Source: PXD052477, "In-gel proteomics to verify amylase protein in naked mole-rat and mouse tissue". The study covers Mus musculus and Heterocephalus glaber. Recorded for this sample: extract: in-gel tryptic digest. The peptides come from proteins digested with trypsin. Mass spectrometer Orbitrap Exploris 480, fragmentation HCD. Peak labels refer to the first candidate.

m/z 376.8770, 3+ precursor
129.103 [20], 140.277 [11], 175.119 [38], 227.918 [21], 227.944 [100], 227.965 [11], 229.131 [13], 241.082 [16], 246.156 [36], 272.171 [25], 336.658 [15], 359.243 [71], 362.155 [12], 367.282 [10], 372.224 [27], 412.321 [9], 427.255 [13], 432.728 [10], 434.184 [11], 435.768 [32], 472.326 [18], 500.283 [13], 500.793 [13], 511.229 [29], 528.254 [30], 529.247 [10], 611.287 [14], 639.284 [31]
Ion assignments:
y1: 175.119
y2: 246.156
y3: 359.243
y4: 472.326
y7(2+): 435.768
y8(2+): 500.283
b4: 529.247
y2-17: 229.131
y7-17(2+): 427.255
b2-18: 241.082
b4-18: 511.229
b5-18: 639.284
ENRQ internal: 528.254
Top hit: EENRQILAR - very strong
PTMs: none
Theoretical neutral mass: 1127.6047 Da
Mass error: +3.9 ppm
Bonds covered: 7 of 8
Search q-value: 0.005
Residues whose order the peaks leave open: N3-R4